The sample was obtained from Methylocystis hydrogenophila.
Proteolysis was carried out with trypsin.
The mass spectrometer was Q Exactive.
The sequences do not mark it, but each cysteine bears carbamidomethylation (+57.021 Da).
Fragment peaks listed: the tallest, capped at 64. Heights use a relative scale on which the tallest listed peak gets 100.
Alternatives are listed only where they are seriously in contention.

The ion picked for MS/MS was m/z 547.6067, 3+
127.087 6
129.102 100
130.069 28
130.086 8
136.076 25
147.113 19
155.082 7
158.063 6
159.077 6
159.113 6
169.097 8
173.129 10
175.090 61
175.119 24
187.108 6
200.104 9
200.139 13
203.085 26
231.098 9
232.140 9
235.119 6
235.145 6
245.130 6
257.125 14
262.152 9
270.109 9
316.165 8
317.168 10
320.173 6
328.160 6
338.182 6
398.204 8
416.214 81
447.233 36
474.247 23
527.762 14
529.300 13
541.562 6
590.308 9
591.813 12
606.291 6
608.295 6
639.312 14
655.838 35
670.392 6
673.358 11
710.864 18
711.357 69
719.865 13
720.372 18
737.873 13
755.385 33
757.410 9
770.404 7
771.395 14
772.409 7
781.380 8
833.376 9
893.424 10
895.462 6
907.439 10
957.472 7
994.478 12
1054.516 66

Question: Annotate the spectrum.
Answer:
- y1-H2O, 129.102
- y4, 416.214
- y15-NH3++, 711.357
- y11, 1054.516
- a2, 175.090
- y14++, 655.838
- y16++, 755.385
- b2, 203.085
- y1, 147.113
- y15-H2O++, 710.864
- y15++ iso1, 720.372
- AQG internal, 257.125
- y8, 771.395
- y11++, 527.762
- y5, 529.300
- y15++, 719.865
- AK internal, 200.139
- y12++, 591.813
- PGD internal, 270.109
- AQ internal, 200.104
- y1-NH3, 130.086
- y4-H2O, 398.204
- PG internal, 155.082
- y10, 957.472
- y6-H2O++, 320.173
- AQGA internal, 328.160
- PG-CO internal, 127.087

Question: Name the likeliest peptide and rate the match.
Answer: MAQGAKPGEGGQLPGDK, confident

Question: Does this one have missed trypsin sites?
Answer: Missed sites: 0.

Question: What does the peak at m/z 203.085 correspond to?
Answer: Assignment for m/z 203.085: b2, i.e. the first 2 residues (MA), charge 1+.

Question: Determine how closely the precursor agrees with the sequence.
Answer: Compared with the calculated m/z (547.6069), the error amounts to -0.3 ppm.

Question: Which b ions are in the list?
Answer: b2.